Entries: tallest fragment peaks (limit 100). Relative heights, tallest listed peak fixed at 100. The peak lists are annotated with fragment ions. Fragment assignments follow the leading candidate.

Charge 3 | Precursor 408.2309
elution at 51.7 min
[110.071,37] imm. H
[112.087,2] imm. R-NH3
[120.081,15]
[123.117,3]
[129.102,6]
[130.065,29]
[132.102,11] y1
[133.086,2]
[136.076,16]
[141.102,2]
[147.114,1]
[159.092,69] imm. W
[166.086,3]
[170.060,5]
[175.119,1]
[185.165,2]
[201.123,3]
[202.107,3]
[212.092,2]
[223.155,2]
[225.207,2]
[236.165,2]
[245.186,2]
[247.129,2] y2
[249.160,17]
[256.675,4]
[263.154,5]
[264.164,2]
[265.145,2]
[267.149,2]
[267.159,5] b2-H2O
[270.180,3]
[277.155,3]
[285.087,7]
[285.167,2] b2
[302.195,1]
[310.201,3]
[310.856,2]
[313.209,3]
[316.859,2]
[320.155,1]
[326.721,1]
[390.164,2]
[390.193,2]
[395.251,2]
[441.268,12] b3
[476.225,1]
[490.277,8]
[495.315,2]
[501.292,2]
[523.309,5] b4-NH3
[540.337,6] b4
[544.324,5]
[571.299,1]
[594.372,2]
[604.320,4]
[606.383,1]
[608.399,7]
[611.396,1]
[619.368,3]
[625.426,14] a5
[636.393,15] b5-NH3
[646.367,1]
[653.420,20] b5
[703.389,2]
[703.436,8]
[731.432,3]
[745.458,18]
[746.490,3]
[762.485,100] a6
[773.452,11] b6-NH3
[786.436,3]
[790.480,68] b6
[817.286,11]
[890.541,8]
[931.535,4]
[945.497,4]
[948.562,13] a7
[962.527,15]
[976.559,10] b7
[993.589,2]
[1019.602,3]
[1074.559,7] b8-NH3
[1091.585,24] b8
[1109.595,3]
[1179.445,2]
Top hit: RQRVLHWDL 99%
PTMs: none; Error: -1.8 ppm; Share of listed intensity explained: 60%; Cleavages seen: 7 of 8; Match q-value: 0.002; Protein: Matrix remodeling-associated protein 8 (MXRA8, Q9BRK3); Residues: 69-77; Taxon: Homo sapiens; Observed mass: 1221.671 Da; Residues the ladder does not order: R1-Q2

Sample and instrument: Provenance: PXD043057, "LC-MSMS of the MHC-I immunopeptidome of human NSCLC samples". The sample was taken from Homo sapiens. The sample: material: lung tumor tissue; clinical group: non-small cell lung carcinoma; extract: MHC class I immunoprecipitation (W6/32), eluted peptides. The peptides were not produced by a protease digestion step. Data acquired on orbitrap.